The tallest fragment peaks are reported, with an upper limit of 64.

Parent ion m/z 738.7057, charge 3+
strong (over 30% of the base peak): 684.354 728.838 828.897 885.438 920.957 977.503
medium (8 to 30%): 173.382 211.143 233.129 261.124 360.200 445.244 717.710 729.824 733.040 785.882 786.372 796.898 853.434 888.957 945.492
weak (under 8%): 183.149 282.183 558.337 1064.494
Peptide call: YPLAISLGTRPM(+15.99)YYPDGGAR [90%]
Modifications: oxidation on M12
Molecular formula: C100H152N26O29S
Calculated monoisotopic mass: 2213.0939 Da
Mass error: +0.6 ppm
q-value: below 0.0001
Neutral mass: 2213.095 Da
Residues whose order the peaks leave open: S6-L7, G8-D16, G17-R20
Assigned peaks: 360.20 y4 | 728.84 y13²⁺ | 828.90 y15²⁺ | 885.44 y16²⁺ | 920.96 y17²⁺ | 977.50 y18²⁺ | 684.35 y19³⁺ | 261.12 b2 | 445.24 b4 | 796.90 y15-CH4SO²⁺ | 853.43 y16-CH4SO²⁺ | 888.96 y17-CH4SO²⁺ | 233.13 a2 | 183.15 PL-CO internal | 211.14 PL internal | 282.18 PLA internal

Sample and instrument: The sample was obtained from Ferrimicrobium acidiphilum DSM 19497. Experimental condition: strain: DSM 19497; material: cells. Cleavage enzyme: trypsin. Mass spectrometer Orbitrap Fusion, fragmentation HCD.